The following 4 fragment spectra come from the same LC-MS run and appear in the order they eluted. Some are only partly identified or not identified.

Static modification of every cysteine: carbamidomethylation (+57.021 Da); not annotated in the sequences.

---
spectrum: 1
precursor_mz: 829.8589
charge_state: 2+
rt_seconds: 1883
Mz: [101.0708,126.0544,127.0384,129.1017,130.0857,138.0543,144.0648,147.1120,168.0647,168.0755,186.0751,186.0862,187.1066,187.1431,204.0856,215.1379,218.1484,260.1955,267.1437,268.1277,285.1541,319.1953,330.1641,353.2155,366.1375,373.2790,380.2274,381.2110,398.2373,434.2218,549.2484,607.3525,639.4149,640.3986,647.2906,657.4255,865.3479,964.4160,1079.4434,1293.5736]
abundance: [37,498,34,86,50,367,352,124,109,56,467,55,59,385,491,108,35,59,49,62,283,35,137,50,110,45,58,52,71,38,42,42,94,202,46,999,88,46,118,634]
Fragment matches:
m/z 129.1017: y1-H2O
m/z 130.0857: y1-NH3
m/z 138.0543: HexNAc fragment oxonium
m/z 144.0648: HexNAc fragment oxonium
m/z 147.1120: y1
m/z 168.0647: HexNAc-2H2O oxonium
m/z 186.0751: HexNAc-H2O oxonium
m/z 187.1066: VS internal
m/z 187.1431: a2
m/z 204.0856: HexNAc oxonium
m/z 215.1379: b2
m/z 218.1484: y2
m/z 319.1953: y3
m/z 330.1641: b3
m/z 366.1375: HexHexNAc oxonium
m/z 434.2218: y4
m/z 549.2484: y5
m/z 647.2906: Y0++
m/z 865.3479: y8
m/z 964.4160: y9
m/z 1079.4434: y10
m/z 1293.5736: Y0
Interpretation: TIDVSNDDDTAK with O-linked sugar of composition HexNAc1Hex1 (+365.132 Da); the site is not settled 90%

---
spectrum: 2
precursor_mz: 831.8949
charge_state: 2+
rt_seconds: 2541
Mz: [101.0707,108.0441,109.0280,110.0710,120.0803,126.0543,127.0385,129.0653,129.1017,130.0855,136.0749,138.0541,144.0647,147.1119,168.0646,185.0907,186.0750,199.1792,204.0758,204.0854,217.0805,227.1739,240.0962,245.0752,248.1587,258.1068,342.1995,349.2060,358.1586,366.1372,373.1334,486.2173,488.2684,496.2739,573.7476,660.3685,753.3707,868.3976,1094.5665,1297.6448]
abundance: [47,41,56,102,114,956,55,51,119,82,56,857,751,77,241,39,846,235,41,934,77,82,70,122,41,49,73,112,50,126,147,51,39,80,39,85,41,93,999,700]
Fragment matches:
m/z 101.0707: imm Q
m/z 120.0803: imm F
m/z 129.1017: y1-H2O
m/z 130.0855: y1-NH3
m/z 138.0541: HexNAc fragment oxonium
m/z 144.0647: HexNAc fragment oxonium
m/z 147.1119: y1
m/z 168.0646: HexNAc-2H2O oxonium
m/z 186.0750: HexNAc-H2O oxonium
m/z 199.1792: a2
m/z 204.0854: HexNAc oxonium
m/z 217.0805: DE-CO internal
m/z 227.1739: b2
m/z 240.0962: EQ-H2O internal
m/z 245.0752: DE internal
m/z 248.1587: y2
m/z 258.1068: EQ internal
m/z 342.1995: b3
m/z 349.2060: y3
m/z 358.1586: IDE internal
m/z 366.1372: HexHexNAc oxonium
m/z 373.1334: DEQ internal
m/z 486.2173: IDEQ internal
m/z 496.2739: y4
m/z 753.3707: y6
m/z 868.3976: y7
m/z 1094.5665: Y0
m/z 1297.6448: Y1
Interpretation: IIDEQFTTK with O-linked sugar of composition HexNAc2Hex1 (+568.212 Da); the site is not settled 90%

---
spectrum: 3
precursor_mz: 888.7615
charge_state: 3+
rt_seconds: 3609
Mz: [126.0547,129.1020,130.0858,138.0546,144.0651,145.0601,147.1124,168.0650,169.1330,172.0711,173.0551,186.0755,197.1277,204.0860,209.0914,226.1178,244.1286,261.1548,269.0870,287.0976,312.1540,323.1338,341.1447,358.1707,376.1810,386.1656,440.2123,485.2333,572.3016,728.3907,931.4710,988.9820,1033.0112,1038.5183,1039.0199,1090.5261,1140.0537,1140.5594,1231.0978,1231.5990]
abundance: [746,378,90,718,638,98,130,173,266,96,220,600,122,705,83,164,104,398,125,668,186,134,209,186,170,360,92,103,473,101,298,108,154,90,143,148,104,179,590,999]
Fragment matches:
m/z 129.1020: y1-H2O
m/z 130.0858: y1-NH3
m/z 138.0546: HexNAc fragment oxonium
m/z 144.0651: HexNAc fragment oxonium
m/z 145.0601: a2
m/z 147.1124: y1
m/z 168.0650: HexNAc-2H2O oxonium
m/z 169.1330: VP-CO internal
m/z 172.0711: GN internal
m/z 173.0551: b2
m/z 186.0755: HexNAc-H2O oxonium
m/z 197.1277: VP internal
m/z 204.0860: HexNAc oxonium
m/z 226.1178: PAG internal
m/z 244.1286: y2-NH3
m/z 261.1548: y2
m/z 269.0870: b3-H2O
m/z 287.0976: b3
m/z 312.1540: VDP internal
m/z 341.1447: DPAG internal
m/z 358.1707: y3-H2O
m/z 376.1810: y3
m/z 386.1656: b4
m/z 485.2333: b5
m/z 572.3016: y5
m/z 728.3907: y7
m/z 931.4710: y18++
m/z 988.9820: y19++
m/z 1038.5183: y20++
m/z 1039.0199: y20++ isotope
m/z 1231.0978: Y0++
m/z 1231.5990: Y0++ isotope
Interpretation: DGNVVDPAGRPIPT[+203.0794]NDDGVPVDNK 90%

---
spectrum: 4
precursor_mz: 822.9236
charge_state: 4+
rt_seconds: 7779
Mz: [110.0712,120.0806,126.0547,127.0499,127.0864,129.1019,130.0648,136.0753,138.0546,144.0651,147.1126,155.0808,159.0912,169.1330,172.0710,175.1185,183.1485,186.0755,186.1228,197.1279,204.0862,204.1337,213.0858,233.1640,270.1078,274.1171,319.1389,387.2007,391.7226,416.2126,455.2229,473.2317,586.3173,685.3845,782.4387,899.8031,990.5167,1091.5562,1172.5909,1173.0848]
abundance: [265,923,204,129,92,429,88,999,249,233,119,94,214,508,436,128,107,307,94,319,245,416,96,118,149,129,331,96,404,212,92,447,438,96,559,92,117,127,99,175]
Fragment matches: no ion series assigned
Interpretation: unknown

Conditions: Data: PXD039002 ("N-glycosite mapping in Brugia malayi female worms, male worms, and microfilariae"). Taxonomy: Brugia malayi. Conditions of this sample: material: microfilariae; time: microfilariae; treatment: PNGase F deglycosylation in 18O water; extract: total tryptic peptides (no enrichment). The enzyme used for digestion was trypsin. The instrument was Q Exactive, and the fragmentation method was HCD.